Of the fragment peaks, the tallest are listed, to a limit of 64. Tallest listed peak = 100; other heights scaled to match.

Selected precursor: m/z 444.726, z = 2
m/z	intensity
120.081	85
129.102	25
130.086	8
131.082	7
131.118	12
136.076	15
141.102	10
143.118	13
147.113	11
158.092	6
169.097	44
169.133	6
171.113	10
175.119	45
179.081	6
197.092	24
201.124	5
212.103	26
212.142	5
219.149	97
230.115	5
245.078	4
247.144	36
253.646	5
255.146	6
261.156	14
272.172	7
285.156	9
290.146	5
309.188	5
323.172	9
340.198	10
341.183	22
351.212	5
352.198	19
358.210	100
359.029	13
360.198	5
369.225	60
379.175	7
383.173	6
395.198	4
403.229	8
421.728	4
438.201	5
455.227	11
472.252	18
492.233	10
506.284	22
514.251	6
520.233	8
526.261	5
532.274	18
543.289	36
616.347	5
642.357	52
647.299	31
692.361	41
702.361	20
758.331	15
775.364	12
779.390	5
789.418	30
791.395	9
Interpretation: LQDEIDR
Posterior probability: 90%
Theoretical neutral mass: 887.4349 Da
Explained intensity: 12%
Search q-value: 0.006
Precursor neutral mass: 887.437 Da
Matched peaks:
120.081	85	unknown
129.102	25	unknown
130.086	8	unknown
131.082	7	unknown
131.118	12	unknown
136.076	15	unknown
141.102	10	unknown
143.118	13	unknown
147.113	11	unknown
158.092	6	y1-NH3
169.097	44	unknown
169.133	6	unknown
171.113	10	unknown
175.119	45	y1
179.081	6	unknown
197.092	24	unknown
201.124	5	unknown
212.103	26	unknown
212.142	5	unknown
219.149	97	unknown
230.115	5	unknown
245.078	4	unknown
247.144	36	unknown
253.646	5	unknown
255.146	6	unknown
261.156	14	unknown
272.172	7	unknown
285.156	9	unknown
290.146	5	y2
309.188	5	unknown
323.172	9	unknown
340.198	10	unknown
341.183	22	unknown
351.212	5	unknown
352.198	19	unknown
358.210	100	unknown
359.029	13	unknown
360.198	5	unknown
369.225	60	unknown
379.175	7	y6-H2O(2+)
383.173	6	unknown
395.198	4	unknown
403.229	8	y3
421.728	4	unknown
438.201	5	unknown
455.227	11	unknown
472.252	18	unknown
492.233	10	unknown
506.284	22	unknown
514.251	6	unknown
520.233	8	unknown
526.261	5	unknown
532.274	18	y4
543.289	36	unknown
616.347	5	unknown
642.357	52	unknown
647.299	31	y5
692.361	41	unknown
702.361	20	unknown
758.331	15	y6-NH3
775.364	12	y6
779.390	5	unknown
789.418	30	unknown
791.395	9	unknown

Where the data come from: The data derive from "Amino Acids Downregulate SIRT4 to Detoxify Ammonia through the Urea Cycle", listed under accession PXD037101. The sample derives from Mus musculus. Protease for the digest: trypsin. The peptide ions were fragmented by HCD; the mass spectrometer was Orbitrap Fusion Lumos.